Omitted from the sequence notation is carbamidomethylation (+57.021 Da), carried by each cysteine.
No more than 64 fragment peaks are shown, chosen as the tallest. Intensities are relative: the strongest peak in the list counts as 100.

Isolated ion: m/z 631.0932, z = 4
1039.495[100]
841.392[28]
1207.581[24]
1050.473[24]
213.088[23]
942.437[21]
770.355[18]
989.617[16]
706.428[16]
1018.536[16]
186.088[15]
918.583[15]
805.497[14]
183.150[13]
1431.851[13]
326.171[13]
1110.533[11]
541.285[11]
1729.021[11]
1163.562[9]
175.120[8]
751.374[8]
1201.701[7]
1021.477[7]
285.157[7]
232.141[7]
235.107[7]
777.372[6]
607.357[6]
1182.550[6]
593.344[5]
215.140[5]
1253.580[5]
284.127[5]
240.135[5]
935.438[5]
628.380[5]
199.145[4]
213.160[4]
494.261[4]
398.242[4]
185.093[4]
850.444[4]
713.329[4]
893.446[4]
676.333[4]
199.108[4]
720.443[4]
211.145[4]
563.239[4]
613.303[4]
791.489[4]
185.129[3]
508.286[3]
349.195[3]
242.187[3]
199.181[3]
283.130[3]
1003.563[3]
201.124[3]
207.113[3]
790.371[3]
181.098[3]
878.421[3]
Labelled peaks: 1039.495 y11 | 841.392 y9 | 1207.581 y13 | 213.088 internal PD | 942.437 y10 | 770.355 y8 | 989.617 b10 | 706.428 b7 | 186.088 internal AGG | 918.583 b9 | 805.497 b8 | 183.150 internal LP-28 | 326.171 internal PDL | 1110.533 y12 | 541.285 y5 | 175.120 y1 | 1201.701 b12 | 1021.477 y11-18 | 593.344 b6 | 284.127 internal APD | 199.145 b2 | 213.160 internal LV | 494.261 internal PDLPA | 185.093 internal PD-28 | 713.329 y7 | 199.108 internal PT | 211.145 internal LP | 185.129 internal LA | 181.098 y5^3+
Sequence: VVSVAHLVLAPDLPAPTAGGDAHSAR (prob. 0.99)
Modified residues: none; Formula: C111H181N33O34; Theoretical neutral mass: 2520.3449 Da; Taxon: Streptomyces rimosus; Observed mass: 2520.344 Da

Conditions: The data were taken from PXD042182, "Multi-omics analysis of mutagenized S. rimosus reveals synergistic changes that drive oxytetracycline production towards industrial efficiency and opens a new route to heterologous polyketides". Organism: Streptomyces rimosus subsp. rimosus. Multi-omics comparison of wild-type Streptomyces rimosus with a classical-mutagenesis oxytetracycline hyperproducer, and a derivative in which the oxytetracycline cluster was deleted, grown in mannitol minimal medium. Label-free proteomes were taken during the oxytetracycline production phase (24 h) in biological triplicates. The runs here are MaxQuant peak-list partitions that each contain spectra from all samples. Recorded for this sample: material: cells. The digesting enzyme was trypsin. The peptides were measured on Q Exactive HF. Charge deconvolution was applied to those fragments whose charge was readable.